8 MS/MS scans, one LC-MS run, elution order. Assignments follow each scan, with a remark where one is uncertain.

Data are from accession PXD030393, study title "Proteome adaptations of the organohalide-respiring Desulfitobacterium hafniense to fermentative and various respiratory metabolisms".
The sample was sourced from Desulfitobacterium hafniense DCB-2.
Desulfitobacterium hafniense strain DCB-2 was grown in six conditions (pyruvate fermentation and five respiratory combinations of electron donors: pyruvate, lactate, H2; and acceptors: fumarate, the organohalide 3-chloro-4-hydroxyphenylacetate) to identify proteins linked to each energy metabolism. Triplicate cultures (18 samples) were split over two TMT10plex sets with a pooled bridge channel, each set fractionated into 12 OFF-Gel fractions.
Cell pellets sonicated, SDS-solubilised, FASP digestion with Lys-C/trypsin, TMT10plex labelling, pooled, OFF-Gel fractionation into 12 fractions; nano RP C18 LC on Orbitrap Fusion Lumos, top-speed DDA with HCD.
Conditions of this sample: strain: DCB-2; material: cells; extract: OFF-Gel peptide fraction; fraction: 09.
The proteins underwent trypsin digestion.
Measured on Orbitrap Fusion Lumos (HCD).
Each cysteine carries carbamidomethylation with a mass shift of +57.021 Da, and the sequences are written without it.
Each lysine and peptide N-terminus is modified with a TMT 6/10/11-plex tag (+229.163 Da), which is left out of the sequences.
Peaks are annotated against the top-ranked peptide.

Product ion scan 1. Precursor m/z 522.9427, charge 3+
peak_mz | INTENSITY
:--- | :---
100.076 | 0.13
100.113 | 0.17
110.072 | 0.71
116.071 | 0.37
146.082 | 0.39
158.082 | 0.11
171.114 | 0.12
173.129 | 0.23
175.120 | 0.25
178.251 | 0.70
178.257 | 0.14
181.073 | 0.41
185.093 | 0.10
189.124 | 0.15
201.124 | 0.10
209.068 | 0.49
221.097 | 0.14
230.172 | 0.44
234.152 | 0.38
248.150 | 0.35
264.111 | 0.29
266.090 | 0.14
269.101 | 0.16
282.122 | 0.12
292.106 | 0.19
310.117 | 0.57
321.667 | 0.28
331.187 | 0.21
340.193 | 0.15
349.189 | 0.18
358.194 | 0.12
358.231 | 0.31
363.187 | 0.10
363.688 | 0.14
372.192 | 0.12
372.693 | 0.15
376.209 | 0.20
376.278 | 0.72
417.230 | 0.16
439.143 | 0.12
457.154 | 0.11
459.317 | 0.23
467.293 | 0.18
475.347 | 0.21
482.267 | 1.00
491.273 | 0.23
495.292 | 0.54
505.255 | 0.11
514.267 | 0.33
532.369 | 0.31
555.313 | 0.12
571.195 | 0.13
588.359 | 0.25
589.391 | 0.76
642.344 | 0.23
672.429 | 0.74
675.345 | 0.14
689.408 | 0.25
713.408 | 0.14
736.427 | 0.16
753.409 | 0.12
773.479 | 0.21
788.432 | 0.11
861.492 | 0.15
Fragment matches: 110.07: immonium H; 230.17: intact tag; 248.15: b(3)++; 321.67: b(4)++; 358.23: b(2); 363.19: b(5)-H2O++; 372.19: b(5)++; 376.28: y(1); 459.32: y(2)-CH4SO; 467.29: a(3); 495.29: b(3); 588.36: y(3)-CH4SO; 689.41: y(4)-CH4SO; 753.41: y(4); 861.49: y(6)-CH4SO
ID: AGHM[+15.9949]TATEM[+15.9949]K (low)

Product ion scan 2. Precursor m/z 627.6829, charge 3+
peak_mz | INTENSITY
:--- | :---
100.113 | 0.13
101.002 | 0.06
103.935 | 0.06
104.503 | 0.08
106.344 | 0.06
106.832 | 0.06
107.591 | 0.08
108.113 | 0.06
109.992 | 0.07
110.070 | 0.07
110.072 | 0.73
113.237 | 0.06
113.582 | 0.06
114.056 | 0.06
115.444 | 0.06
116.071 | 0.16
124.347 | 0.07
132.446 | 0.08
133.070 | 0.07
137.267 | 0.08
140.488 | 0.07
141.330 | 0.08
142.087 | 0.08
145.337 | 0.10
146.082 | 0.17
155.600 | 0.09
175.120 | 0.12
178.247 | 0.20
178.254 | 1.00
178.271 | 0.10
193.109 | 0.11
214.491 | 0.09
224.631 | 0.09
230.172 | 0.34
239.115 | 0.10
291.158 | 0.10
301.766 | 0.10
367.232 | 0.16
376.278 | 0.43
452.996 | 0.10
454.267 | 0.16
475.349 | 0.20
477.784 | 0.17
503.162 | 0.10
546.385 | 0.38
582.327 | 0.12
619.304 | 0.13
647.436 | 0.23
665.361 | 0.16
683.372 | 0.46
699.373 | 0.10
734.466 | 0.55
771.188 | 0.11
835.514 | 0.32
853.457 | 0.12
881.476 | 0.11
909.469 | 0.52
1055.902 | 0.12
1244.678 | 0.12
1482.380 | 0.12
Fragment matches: -
ID: unassigned

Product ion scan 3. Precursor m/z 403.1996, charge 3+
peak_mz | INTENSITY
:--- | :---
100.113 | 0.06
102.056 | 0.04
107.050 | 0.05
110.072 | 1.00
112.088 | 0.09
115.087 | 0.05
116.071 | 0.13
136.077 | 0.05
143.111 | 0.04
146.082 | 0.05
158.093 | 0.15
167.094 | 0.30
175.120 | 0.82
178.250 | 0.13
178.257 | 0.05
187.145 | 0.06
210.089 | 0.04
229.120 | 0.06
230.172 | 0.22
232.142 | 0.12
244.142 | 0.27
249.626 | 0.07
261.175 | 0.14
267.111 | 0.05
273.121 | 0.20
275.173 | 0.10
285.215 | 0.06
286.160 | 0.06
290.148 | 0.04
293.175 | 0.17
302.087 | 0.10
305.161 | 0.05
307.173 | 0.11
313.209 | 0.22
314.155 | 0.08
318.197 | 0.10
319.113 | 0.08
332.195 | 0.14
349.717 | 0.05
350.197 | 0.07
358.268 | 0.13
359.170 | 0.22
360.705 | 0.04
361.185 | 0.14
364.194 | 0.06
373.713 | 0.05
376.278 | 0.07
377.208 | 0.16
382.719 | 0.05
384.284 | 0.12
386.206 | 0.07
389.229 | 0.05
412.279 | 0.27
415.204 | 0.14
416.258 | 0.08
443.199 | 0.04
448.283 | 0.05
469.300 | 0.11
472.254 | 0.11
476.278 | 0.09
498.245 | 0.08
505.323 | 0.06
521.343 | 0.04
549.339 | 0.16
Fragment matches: -
ID: no reliable match

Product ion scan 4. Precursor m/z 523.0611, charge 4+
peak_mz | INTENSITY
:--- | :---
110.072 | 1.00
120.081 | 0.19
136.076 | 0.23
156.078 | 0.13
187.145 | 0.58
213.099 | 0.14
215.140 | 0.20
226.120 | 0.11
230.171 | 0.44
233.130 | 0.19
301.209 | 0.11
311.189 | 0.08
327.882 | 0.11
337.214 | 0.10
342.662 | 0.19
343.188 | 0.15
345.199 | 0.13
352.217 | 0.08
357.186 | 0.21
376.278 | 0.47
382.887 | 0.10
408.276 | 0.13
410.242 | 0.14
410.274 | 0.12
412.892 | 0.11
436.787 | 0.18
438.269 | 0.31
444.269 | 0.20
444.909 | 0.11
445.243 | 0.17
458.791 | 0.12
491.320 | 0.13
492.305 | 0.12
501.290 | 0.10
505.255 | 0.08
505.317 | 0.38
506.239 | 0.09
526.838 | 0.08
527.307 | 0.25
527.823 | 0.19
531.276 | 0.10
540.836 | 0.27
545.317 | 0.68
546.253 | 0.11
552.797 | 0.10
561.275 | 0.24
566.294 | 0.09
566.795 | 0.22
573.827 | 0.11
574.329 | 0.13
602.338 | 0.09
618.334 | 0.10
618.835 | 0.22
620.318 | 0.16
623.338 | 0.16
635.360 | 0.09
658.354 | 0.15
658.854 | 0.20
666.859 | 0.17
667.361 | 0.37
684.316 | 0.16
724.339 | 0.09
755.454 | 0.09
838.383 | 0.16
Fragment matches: -
ID: none found

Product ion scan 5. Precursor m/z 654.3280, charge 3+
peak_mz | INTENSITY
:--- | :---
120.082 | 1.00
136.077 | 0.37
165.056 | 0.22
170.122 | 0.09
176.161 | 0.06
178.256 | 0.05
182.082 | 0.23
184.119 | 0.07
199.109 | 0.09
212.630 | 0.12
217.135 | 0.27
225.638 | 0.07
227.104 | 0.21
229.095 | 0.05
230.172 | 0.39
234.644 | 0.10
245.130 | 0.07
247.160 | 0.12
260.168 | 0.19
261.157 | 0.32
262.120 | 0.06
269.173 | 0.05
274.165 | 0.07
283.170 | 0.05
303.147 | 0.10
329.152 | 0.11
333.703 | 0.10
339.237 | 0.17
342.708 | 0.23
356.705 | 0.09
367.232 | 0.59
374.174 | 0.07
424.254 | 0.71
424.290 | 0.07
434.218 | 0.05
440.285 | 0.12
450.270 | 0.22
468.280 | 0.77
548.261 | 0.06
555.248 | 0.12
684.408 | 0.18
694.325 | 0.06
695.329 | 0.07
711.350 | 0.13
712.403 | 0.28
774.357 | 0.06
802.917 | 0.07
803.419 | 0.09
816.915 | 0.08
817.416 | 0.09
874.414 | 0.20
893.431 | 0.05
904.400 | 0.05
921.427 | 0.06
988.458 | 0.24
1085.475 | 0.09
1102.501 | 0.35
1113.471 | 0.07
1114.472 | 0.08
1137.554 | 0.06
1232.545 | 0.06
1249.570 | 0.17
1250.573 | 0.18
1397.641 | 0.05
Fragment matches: -
ID: no peptide assigned

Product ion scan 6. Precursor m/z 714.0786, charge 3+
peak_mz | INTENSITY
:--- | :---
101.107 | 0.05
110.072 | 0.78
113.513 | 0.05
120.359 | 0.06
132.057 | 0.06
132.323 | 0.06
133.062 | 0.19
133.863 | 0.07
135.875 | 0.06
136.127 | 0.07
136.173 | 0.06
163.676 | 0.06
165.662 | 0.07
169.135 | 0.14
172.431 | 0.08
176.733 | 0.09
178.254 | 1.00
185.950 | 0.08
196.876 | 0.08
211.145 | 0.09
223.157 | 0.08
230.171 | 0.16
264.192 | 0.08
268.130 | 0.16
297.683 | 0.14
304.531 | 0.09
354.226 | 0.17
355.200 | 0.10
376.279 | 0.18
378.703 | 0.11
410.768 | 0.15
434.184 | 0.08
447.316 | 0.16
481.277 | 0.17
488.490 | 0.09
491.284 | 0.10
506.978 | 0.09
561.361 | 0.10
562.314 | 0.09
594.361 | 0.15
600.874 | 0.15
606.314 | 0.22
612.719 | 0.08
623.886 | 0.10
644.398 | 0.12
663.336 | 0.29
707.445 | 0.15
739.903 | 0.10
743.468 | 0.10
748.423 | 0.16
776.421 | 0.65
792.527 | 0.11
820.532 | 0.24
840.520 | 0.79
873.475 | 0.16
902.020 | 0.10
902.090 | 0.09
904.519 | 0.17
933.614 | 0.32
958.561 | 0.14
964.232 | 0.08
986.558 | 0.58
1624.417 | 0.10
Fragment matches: 110.07: immonium H; 230.17: intact tag; 376.28: y(1); 447.32: y(2); 491.28: b(2); 561.36: y(3); 562.31: b(8)++; 606.31: b(3); 644.40: y(4)-CH4SO; 663.34: b(4); 743.47: y(5)-CH4SO; 748.42: a(5); 776.42: b(5); 840.52: y(6)-CH4SO; 873.48: b(6); 904.52: y(6); 958.56: a(7); 986.56: b(7)
ID: NFDGLPLHLPVM[+15.9949]NAK (very high)
PTMs: oxidation on M12
Share of listed intensity explained: 47%
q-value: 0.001

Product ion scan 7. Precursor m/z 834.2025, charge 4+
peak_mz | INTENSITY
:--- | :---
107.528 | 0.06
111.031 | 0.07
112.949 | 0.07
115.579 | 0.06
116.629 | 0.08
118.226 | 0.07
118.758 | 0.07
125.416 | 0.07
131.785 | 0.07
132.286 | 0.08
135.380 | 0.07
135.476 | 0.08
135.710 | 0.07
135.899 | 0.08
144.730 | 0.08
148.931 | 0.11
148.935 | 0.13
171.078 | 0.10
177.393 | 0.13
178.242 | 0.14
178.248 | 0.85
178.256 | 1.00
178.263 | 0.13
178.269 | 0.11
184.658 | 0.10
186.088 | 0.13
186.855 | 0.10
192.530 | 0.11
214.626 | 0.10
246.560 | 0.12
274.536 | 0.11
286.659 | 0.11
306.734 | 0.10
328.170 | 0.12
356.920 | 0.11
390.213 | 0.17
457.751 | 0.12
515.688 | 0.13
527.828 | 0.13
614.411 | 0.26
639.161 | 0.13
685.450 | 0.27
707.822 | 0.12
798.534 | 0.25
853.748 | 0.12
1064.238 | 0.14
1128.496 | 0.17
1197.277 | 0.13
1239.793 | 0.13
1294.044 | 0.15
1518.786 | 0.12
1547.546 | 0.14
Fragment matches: 390.21: y(3); 614.41: b(4); 685.45: b(5); 798.53: b(6)
ID: AVLTAIGQANGLNGPLPLVLHM[+15.9949]GSCVDNTR (low)

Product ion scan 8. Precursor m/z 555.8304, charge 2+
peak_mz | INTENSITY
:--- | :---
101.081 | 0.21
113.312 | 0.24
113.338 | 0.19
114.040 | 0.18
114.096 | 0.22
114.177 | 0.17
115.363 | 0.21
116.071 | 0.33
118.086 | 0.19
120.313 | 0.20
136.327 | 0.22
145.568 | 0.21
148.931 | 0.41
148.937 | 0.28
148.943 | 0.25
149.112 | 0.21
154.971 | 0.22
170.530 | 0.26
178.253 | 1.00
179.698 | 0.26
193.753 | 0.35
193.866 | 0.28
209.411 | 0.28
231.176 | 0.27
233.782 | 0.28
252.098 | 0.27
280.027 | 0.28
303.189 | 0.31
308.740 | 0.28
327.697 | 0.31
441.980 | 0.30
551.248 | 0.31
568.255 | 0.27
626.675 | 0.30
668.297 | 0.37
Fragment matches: -
ID: no reliable match